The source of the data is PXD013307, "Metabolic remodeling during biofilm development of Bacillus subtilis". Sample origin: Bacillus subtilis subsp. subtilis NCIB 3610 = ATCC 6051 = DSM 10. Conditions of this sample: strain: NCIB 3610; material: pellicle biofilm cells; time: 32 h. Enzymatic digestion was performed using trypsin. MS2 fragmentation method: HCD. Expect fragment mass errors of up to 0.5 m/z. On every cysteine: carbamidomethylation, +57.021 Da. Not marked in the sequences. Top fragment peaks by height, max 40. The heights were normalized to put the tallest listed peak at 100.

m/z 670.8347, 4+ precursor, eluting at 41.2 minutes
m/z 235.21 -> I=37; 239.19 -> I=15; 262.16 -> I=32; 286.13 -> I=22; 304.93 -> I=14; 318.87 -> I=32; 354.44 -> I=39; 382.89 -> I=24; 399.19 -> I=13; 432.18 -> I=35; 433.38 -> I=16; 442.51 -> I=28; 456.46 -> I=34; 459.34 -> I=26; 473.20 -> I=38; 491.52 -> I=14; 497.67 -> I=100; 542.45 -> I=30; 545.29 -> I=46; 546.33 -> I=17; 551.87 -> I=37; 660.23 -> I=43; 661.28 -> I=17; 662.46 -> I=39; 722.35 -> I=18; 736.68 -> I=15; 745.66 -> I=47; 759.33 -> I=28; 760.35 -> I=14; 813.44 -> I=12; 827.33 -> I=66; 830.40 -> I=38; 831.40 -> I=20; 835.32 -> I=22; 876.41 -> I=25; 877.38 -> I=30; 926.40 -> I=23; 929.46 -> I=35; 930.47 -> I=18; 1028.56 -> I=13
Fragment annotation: 262.16 y2 | 318.87 b5²⁺ | 354.44 b6²⁺ | 382.89 b7²⁺ | 432.18 y4 | 456.46 b8²⁺ | 459.34 b12³⁺ | 473.20 b4 | 545.29 y5 | 546.33 y5 iso1 | 551.87 b14³⁺ | 660.23 y6 | 661.28 y6 iso1 | 722.35 y13²⁺ | 745.66 b13²⁺ | 759.33 y7 | 760.35 y7 iso1 | 813.44 y8-NH3 | 827.33 b14²⁺ | 830.40 y8 | 831.40 y8 iso1 | 835.32 y15²⁺ | 876.41 b15²⁺ or y16-H2O²⁺ | 926.40 b16²⁺ | 929.46 y9 | 930.47 y9 iso1 | 1028.56 y10
Interpretation: PHTHYAGFTPEHNYVVAVDLGIDK (99%)
Molecular formula: C123H178N32O36; Matched intensity: 68%; Cleavages seen: 17 of 23; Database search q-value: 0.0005; Protein match: 6-phosphogluconolactonase (pgl, O34499); Species: Bacillus subtilis; Observed mass: 2679.310 Da